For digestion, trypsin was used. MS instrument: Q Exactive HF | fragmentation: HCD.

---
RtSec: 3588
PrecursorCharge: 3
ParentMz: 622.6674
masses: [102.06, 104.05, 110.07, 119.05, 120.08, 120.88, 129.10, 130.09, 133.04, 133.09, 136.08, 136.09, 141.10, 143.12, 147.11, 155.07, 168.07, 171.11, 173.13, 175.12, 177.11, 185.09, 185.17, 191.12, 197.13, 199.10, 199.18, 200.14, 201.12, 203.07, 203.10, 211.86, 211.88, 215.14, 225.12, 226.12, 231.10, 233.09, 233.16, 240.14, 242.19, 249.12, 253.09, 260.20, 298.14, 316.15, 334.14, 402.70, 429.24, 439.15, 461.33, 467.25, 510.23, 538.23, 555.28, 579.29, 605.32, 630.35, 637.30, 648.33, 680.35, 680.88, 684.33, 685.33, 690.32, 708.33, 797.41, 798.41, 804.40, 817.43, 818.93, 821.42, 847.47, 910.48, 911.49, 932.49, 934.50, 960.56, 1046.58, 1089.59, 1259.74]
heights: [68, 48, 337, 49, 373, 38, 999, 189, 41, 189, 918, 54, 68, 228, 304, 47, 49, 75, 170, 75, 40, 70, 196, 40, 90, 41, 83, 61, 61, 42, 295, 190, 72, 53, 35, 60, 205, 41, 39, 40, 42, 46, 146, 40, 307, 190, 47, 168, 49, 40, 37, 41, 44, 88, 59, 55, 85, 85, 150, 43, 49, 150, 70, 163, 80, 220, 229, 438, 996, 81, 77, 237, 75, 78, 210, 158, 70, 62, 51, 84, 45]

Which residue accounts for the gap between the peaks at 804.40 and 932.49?
A difference of 128.09 is observed; it matches lysine (K), residue mass 128.09.

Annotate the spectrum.
y1 +R 175.12, y5 579.29, y7 +PQ 804.40, y7++ 402.70, y8 +K 932.49, b2 +HD 253.09, b5 +GEV 538.23, b6 +V 637.30, b7 +A 708.33, b8 +L 821.42, b9 +I 934.50, b7-H2O 690.32, a5 510.23, immonium E 102.06, immonium H 110.07, immonium F 120.08

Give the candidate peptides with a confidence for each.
{"HDGEVVALIKPQFEAGR": 0.99}

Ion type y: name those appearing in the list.
y1, y5, y7 and y8.

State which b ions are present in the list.
b2, b5, b6, b7, b8 and b9.

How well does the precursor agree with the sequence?
The mass error is +0.4 ppm, as the calculated m/z is 622.6671.